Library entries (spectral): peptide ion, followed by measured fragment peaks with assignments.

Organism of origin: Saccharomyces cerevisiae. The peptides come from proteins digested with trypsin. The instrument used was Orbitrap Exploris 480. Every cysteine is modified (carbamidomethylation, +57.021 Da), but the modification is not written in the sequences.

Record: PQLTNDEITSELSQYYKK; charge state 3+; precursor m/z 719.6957
101.060 : 184
101.071 : 187 <immonium Q>
102.055 : 639 <immonium E>
105.070 : 498
107.049 : 291
115.087 : 251
117.070 : 217
119.086 : 251
120.081 : 271
121.101 : 191
123.081 : 513
125.060 : 440
127.076 : 194
129.102 : 539 <y1-H2O>
130.087 : 166 <y1-NH3>
131.085 : 512
133.101 : 287
136.076 : 185 <immonium Y>
141.091 : 236
145.101 : 256
147.116 : 296 <y1>
149.096 : 366
157.102 : 165
159.117 : 155
175.112 : 279
177.091 : 329
181.103 : 165
185.165 : 205
187.111 : 156
193.122 : 376
195.101 : 167
198.124 : 234 <a2>
199.071 : 155
201.127 : 250
213.160 : 296
219.139 : 251
226.119 : 999 <b2>
227.143 : 160
275.207 : 161 <y2>
339.203 : 407 <b3>
372.227 : 190
438.271 : 379 <y3>
440.255 : 186 <b4>
573.292 : 171 <y9++>
573.802 : 157
601.333 : 321 <y4>
624.322 : 160
669.316 : 620 <b6>
780.351 : 238 <b7-H2O>
781.342 : 364 <b7-NH3>
798.357 : 999 <b7>
816.424 : 829 <y6>
885.490 : 165
910.453 : 298
929.508 : 500 <y7>
966.972 : 187
1058.547 : 353 <y8>
1127.598 : 173
1145.590 : 716 <y9>
1228.607 : 171 <y10-H2O>
1246.626 : 939 <y10>
1247.647 : 598
1359.729 : 155 <y11>
1488.711 : 159
Probability: 99%